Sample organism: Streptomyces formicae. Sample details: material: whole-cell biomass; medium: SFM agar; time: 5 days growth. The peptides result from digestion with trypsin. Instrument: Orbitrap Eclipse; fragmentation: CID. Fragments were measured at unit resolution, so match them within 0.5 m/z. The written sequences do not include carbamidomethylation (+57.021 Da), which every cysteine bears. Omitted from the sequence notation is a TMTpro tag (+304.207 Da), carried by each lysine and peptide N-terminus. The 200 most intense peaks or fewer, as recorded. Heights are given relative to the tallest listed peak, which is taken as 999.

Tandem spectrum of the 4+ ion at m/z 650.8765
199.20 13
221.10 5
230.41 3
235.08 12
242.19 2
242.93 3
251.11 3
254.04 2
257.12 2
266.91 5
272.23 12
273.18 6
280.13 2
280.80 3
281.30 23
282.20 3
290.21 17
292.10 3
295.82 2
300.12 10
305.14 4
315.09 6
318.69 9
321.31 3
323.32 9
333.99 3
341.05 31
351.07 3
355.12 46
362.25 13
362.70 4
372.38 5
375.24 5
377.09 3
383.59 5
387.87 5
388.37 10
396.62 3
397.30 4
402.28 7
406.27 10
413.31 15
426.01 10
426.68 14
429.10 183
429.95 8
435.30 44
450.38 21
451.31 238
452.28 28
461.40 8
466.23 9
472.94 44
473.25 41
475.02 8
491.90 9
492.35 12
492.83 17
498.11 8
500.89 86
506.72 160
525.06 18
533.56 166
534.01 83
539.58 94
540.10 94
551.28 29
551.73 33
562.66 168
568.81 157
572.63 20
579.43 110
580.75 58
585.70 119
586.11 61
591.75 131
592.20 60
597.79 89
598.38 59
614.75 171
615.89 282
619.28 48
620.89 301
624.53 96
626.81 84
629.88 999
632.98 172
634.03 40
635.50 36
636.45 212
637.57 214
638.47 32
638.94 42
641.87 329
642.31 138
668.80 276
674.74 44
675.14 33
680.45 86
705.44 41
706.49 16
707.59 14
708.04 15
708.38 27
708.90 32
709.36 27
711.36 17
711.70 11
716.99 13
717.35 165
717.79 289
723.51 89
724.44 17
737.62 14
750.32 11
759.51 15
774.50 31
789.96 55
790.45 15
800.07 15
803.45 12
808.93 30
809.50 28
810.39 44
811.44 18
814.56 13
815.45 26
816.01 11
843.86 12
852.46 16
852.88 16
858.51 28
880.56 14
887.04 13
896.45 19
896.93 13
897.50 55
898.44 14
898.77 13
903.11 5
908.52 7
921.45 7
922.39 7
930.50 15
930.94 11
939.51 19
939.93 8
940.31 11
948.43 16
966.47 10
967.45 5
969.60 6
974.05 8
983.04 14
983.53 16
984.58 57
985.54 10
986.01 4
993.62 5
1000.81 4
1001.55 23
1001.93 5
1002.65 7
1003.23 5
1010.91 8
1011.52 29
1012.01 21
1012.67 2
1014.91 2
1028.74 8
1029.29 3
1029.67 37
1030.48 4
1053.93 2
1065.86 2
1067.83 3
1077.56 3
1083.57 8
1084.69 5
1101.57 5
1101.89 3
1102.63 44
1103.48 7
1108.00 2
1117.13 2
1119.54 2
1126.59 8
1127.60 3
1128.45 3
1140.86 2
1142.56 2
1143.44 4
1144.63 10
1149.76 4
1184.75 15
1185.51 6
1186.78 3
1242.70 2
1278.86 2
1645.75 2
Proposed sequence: KDVQSHITVSSSSGQK (99%)
Calculated mass: 2599.4751 Da
Intensity explained: 28%
Protein: Putative lipoprotein (KY5_3401, A0A291Q9P6)
Organism: Streptomyces formicae
Stretches of unproven order: K1-T8
Ion assignments: 451.31 -> y1; 452.28 -> y1 iso1; 506.72 -> b8+++; 533.56 -> y8-H2O++; 540.10 -> b9+++ or b4++; 568.81 -> b10+++; 579.43 -> y2; 597.79 -> b11+++; 620.89 -> b12-H2O+++; 626.81 -> b12+++; 636.45 -> y3; 705.44 -> y4-H2O; 706.49 -> y4-H2O iso1; 717.79 -> y11++ or b15+++; 723.51 -> y4; 724.44 -> y4 iso1; 808.93 -> b9++; 810.39 -> y5; 811.44 -> y5 iso1; 897.50 -> y6; 898.44 -> y6 iso1; 984.58 -> y7; 985.54 -> y7 iso1; 1011.52 -> b14++